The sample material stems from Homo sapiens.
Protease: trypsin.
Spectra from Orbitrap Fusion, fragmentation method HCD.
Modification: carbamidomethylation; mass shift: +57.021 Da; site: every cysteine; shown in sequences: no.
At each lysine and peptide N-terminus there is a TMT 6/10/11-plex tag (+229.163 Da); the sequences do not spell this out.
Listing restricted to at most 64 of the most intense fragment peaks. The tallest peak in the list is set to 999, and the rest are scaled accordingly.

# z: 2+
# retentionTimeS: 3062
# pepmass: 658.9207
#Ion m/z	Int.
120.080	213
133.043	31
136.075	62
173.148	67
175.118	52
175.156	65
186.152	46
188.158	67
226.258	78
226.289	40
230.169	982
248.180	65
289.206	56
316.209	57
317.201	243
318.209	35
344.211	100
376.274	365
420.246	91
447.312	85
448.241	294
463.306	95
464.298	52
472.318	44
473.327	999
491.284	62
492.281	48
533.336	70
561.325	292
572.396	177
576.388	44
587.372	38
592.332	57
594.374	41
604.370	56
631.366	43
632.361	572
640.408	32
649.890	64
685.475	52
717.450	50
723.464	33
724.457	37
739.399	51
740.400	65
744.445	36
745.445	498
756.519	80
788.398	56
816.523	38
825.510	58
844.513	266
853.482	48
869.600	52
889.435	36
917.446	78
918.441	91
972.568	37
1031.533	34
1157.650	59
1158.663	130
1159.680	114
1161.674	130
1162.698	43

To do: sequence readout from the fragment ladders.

The neutral mass is 1315.827 Da for the 2+ precursor at m/z 658.9207.

y ions: C-terminus first, starting mass water plus a proton (19.018):
y1 376.274: +357.256 = K(+229.16)
y2 473.327: +97.053 = P
y3 572.396: +99.069 = V
y4 685.475: +113.079 = L/I
y5 756.519: +71.044 = A
y6 869.600: +113.081 = L/I
Going from the last y ion to the whole peptide (MH+): 447.23 = a mass that would fit A + M(+15.99), or M + S, after taking off the terminal +229.16

b-ion series, N-terminus onward, starting at 1.007 (a proton):
b1 317.201: +316.194 = S with the terminal +229.16
b2 448.241: +131.040 = M
b3 561.325: +113.084 = L/I
b4 632.361: +71.036 = A
b5 745.445: +113.084 = L/I
b6 844.513: +99.068 = V
Last b ion to whole peptide (MH+, less water): 454.31 = a mass that would fit K(+229.16) + P

The matched peptide reads SMLAIVPK and has a calculated mass of 1315.830 Da. The mass differences alone cannot distinguish L from I.

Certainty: 99%
Peaks accounted for:
m/z 473.327: y2
m/z 230.169: intact tag
m/z 632.361: b4
m/z 745.445: b5
m/z 376.274: y1
m/z 448.241: b2
m/z 561.325: b3
m/z 844.513: b6
m/z 317.201: b1
m/z 572.396: y3
m/z 420.246: a2
m/z 756.519: y5
m/z 533.336: a3
m/z 289.206: a1
m/z 604.370: a4
m/z 685.475: y4
m/z 869.600: y6
m/z 717.450: a5
m/z 816.523: a6